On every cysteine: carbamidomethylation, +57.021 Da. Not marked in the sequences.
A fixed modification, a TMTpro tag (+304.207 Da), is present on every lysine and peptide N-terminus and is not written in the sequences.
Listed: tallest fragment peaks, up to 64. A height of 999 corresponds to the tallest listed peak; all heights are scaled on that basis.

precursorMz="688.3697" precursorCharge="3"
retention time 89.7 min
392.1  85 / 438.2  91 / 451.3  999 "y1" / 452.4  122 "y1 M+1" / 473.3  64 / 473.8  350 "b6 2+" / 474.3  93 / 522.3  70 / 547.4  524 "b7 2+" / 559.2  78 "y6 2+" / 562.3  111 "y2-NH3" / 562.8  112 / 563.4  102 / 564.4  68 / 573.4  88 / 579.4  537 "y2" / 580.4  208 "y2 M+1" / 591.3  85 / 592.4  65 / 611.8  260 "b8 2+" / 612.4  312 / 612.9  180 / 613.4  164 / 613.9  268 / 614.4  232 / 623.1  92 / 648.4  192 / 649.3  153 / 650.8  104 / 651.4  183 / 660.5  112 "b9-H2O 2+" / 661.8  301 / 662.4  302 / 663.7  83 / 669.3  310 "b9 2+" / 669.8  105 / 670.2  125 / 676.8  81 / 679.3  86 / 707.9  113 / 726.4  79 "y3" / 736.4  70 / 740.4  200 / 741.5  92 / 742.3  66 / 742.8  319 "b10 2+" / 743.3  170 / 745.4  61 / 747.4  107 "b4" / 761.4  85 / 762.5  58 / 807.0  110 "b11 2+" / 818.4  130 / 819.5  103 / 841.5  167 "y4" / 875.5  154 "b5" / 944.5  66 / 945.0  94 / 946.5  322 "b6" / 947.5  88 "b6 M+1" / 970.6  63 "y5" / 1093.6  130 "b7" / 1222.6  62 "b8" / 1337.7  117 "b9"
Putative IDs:
  AELEQAFEDFQK	0.99
Modified residues: only the fixed ones; Molecular formula: C81[13C]14H145N17[15N]4O29; Explained intensity: 51%; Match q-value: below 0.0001; Species: Streptomyces formicae; Measured neutral mass: 2062.087 Da

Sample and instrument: The sample was obtained from Streptomyces formicae. Sample conditions: material: whole-cell biomass; medium: SFM agar; time: 5 days growth. Peptides were generated by digestion with trypsin. Instrument: Orbitrap Eclipse; fragmentation: CID. MS2 resolution: low (0.5 m/z tolerance).